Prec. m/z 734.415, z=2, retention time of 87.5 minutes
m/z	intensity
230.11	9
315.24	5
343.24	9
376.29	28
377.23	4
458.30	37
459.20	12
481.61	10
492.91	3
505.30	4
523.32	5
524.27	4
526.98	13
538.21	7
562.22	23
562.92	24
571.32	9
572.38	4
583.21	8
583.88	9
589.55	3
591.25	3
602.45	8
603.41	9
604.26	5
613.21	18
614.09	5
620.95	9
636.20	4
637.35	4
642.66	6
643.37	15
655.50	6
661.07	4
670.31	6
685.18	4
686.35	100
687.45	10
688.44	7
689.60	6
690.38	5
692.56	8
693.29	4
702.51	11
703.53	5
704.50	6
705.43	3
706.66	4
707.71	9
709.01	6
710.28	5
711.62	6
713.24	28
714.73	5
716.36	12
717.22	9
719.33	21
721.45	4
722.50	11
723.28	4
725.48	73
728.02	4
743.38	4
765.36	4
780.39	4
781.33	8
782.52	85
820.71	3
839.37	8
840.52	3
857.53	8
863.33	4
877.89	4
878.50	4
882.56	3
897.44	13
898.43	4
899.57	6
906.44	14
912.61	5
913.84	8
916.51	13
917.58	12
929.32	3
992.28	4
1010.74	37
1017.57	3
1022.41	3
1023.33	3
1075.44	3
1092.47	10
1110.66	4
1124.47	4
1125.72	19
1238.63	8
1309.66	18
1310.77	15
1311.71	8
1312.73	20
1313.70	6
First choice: (+229.16)-LDLDGYWK(+229.16), 99%
Mods: a TMT 6/10/11-plex tag on the N-terminus and a TMT 6/10/11-plex tag on K8
Share of listed intensity explained: 40%
Source protein: Macrophage mannose receptor 1 (MRC1, P22897)
Taxon: Homo sapiens
Observed mass: 1466.815 Da
Residues whose order the peaks leave open: none
Ions assigned: a1 (315.24), b1 (343.24), y1 (376.29), y1+i (377.23), b2 (458.30), b2+i (459.20), y2 (562.22), b3 (571.32), b3+i (572.38), b4 (686.35), b4+i (687.45), b5 (743.38), y4-NH3 (765.36), y4 (782.52), a6 (878.50), y5 (897.44), y5+i (898.43), b6 (906.44), y6 (1010.74), b7 (1092.47), y7 (1125.72)

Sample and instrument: Organism(s): Homo sapiens. Sample details: material: bronchoalveolar lavage fluid supernatant; mixed groups: active TB pretreatment and end of treatment in one TMT set; extract: albumin and IgG depleted, C18 StageTip fractionated peptides; fraction: fraction 6. The digest was prepared with trypsin. Fragmentation by CID; spectra measured on Orbitrap Fusion Lumos. Fragment tolerance: 0.5 m/z.